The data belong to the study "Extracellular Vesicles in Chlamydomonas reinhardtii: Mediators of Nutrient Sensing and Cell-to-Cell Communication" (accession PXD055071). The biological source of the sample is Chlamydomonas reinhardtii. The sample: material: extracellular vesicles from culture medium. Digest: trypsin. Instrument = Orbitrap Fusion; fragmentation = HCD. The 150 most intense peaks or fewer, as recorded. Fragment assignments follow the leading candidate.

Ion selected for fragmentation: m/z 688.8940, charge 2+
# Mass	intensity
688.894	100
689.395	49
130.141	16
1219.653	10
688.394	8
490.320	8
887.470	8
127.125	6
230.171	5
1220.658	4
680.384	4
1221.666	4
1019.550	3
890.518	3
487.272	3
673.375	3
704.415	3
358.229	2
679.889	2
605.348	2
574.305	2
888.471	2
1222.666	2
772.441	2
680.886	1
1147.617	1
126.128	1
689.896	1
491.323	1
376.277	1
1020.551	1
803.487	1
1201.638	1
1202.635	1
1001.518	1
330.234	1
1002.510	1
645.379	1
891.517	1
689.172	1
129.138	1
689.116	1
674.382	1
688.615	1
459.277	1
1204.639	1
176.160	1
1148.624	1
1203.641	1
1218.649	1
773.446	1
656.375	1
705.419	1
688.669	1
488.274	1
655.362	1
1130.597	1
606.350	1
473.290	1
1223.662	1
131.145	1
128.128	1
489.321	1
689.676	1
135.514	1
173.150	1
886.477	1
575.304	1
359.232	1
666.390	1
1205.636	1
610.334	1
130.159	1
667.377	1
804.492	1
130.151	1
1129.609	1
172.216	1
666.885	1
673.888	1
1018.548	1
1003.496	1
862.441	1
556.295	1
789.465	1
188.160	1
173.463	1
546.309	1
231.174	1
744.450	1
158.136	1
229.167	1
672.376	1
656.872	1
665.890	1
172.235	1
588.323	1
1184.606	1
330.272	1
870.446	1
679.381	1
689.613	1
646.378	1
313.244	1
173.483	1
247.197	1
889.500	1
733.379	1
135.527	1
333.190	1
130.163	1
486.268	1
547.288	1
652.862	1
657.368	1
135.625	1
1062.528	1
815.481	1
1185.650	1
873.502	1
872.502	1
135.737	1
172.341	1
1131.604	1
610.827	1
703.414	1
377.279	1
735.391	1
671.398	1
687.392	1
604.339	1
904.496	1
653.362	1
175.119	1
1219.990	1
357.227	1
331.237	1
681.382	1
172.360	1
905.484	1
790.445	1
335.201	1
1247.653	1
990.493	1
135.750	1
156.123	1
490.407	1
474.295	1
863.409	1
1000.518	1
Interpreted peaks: 376.277 y_1, 490.320 y_2, 605.348 y_3, 704.415 y_4, 803.487 y_5, 890.518 y_6, 358.229 b_1, 487.272 b_2, 574.305 b_3, 673.375 b_4, 772.441 b_5, 887.470 b_6, 1001.518 b_7, 473.290 y_2-NH3, 588.323 y_3-NH3, 872.502 y_6-H2O, 556.295 b_3-H2O, 655.362 b_4-H2O, 870.446 b_6-NH3, 330.234 a_1, 459.277 a_2, 546.309 a_3, 645.379 a_4, 744.450 a_5, 679.889 prec-H2O^2, 680.384 prec-NH3^2, 688.894 prec^2, 230.171 cleaved tag, 126.128 tag reporter, 127.125 tag reporter, 128.128 tag reporter, 129.138 tag reporter, 130.141 tag reporter, 131.145 tag reporter, 231.174 cleaved tag+i, 331.237 a_1+i, 359.232 b_1+i, 377.279 y_1+i, 474.295 y_2-NH3+i, 488.274 b_2+i, 491.323 y_2+i, 575.304 b_3+i, 606.350 y_3+i, 646.378 a_4+i, 674.382 b_4+i, 680.886 prec-NH3^2+i, 681.382 prec-NH3^2+2i, 689.395 prec^2+i, 689.896 prec^2+2i, 705.419 y_4+i, 773.446 b_5+i, 804.492 y_5+i, 873.502 y_6-H2O+i, 888.471 b_6+i, 891.517 y_6+i
Best candidate: [+229.1629]-QESVVDNK[+229.1629]
Estimated probability: 0.99
Matched intensity: 81%
Bond coverage: 7 of 7
Precursor neutral mass: 1375.773 Da
Stretches of unproven order: none